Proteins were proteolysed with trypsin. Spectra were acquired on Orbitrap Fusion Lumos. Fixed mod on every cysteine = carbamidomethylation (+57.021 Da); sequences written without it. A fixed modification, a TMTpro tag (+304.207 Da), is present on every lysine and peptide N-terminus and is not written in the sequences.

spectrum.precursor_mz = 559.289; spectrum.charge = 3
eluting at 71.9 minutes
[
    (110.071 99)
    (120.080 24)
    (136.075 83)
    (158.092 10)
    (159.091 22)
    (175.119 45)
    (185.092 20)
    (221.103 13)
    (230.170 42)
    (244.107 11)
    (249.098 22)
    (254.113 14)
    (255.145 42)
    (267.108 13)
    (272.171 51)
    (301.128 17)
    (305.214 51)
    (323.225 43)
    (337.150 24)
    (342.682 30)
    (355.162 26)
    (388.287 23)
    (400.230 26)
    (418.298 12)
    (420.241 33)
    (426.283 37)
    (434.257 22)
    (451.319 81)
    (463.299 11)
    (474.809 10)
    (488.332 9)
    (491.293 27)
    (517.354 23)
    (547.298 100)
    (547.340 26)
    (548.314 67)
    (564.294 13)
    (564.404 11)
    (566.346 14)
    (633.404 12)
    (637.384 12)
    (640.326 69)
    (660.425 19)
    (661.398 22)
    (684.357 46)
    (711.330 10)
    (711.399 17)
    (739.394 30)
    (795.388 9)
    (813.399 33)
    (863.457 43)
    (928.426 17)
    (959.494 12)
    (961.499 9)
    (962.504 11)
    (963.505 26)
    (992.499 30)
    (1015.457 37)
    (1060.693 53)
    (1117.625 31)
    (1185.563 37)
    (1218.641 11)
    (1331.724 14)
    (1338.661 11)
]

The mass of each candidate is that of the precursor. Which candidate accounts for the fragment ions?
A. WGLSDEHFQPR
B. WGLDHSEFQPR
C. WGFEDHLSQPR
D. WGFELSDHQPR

WGLSDEHFQPR (A). The b and y ion matches total 15 for A, 9 for B, 6 for C and 6 for D.

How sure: near certain, 99%
Ion assignments:
m/z 110.07: H immonium
m/z 120.08: F immonium
m/z 158.09: y1-NH3
m/z 159.09: W immonium
m/z 175.12: y1
m/z 249.10: int. EH-H2O
m/z 255.15: y2-NH3
m/z 267.11: int. EH
m/z 272.17: y2
m/z 305.21: whole tag
m/z 342.68: y5++
m/z 400.23: y3
m/z 463.30: a1
m/z 491.29: b1
m/z 547.30: y4
m/z 548.31: b2
m/z 633.40: a3
m/z 661.40: b3
m/z 684.36: y5
m/z 795.39: y6-H2O
m/z 813.40: y6
m/z 863.46: b5
m/z 928.43: y7
m/z 992.50: b6
m/z 1015.46: y8
m/z 1185.56: y10